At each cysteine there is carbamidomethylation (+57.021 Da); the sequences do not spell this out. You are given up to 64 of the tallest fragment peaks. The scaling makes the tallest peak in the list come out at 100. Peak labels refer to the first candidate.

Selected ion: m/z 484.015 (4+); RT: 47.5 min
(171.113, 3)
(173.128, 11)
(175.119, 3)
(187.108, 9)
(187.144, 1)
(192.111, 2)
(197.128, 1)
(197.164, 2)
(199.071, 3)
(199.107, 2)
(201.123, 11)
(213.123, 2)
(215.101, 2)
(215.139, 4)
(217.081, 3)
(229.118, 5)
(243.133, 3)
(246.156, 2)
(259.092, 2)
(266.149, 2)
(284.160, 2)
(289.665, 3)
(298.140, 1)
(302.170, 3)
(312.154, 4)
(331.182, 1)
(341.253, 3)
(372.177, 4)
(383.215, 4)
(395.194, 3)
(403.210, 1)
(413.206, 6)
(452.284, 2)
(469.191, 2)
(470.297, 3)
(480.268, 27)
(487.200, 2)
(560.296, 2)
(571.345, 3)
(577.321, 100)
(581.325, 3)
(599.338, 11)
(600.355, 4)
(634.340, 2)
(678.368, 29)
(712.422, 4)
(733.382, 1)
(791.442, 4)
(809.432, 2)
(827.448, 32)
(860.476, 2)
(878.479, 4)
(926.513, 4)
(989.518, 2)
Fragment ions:
175.119: y1 +R
246.156: y2 +A
383.215: y3 +H
192.111: y3^2
480.268: y4 +P
577.321: y5 +P
678.368: y6 +T
878.479: y8 +SL
341.253: b3 +KVL
470.297: b4 +E
599.338: b5 +E
712.422: b6 +L
827.448: b7 +D
926.513: b8 +V
560.296: y5-NH3
860.476: y8-H2O
989.518: y9-H2O
452.284: b4-H2O
581.325: b5-H2O
809.432: b7-H2O
571.345: a5
171.113: TP-CO internal
173.128: SL-CO internal
187.108: DV-CO internal
187.144: LT-CO internal
197.128: LT-H2O internal
199.071: ES-H2O internal
199.107: TP internal
201.123: SL internal
215.101: DV internal
215.139: LT internal
217.081: ES internal
229.118: LD internal
243.133: LE internal
259.092: EE internal
284.160: SLT-H2O internal
302.170: SLT internal
372.177: LEE internal
403.210: PPHA internal
487.200: EELD internal
Candidate peptides:
#1 KVLEELDVESLTPPHAR (confidence 99%)
Mods: none | Chemical formula: C85H141N23O28 | Matched intensity: 90% | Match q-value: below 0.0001 | Organism: Sordaria macrospora | Neutral mass: 1932.031 Da | Residues the ladder does not order: K1-L3, S10-L11

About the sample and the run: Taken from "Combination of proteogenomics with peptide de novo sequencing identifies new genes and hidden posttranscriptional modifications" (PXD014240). The origin of the sample is Sordaria macrospora. Conditions of this sample: strain: R19027 (wild type); genotype: wild type; genome: PRJNA391581; material: mycelium; time: 7 days; medium: BMM liquid medium; method: trypsin digestion, pH 8. Proteins were subjected to digestion with trypsin.